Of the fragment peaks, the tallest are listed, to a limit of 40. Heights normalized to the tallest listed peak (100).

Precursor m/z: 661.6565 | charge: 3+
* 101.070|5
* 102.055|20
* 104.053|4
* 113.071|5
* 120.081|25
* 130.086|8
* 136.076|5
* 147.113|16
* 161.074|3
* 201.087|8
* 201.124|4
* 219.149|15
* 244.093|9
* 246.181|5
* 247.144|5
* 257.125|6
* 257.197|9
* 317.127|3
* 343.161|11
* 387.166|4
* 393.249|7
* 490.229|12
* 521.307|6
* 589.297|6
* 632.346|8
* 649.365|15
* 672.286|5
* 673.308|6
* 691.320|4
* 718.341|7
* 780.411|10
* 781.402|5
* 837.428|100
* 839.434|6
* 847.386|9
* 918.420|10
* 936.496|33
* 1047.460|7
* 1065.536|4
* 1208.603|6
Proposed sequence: FVNEVEEAEVGMQQFVK (confident)
PTMs: none
Chemical formula: C88H135N21O29S
Mass error: +1.1 ppm
Share of listed intensity explained: 86%
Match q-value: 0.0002
Organism: Drosophila melanogaster
Observed mass: 1981.948 Da
Order taken from the database: F1-V2, N3-E4
Peak labels:
147.113 → y1
246.181 → y2
393.249 → y3
521.307 → y4
649.365 → y5
780.411 → y6
837.428 → y7
936.496 → y8
1065.536 → y9
247.144 → b2
490.229 → b4
589.297 → b5
718.341 → b6
847.386 → b7
918.420 → b8
1047.460 → b9
130.086 → y1-NH3
632.346 → y5-NH3
219.149 → a2
201.087 → internal EA
244.093 → internal NE
257.125 → internal QQ
317.127 → internal GMQ
343.161 → internal VNE
101.070 → immonium Q
102.055 → immonium E
104.053 → immonium M
120.081 → immonium F

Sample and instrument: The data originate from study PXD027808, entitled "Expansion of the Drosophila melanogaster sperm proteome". Origin (species): Drosophila melanogaster. Experimental condition: strain: w1118; material: sperm from seminal vesicles; time: 7 days old; medium: cornmeal medium. Protease for the digest: trypsin. Mass spectrometer used: Q Exactive.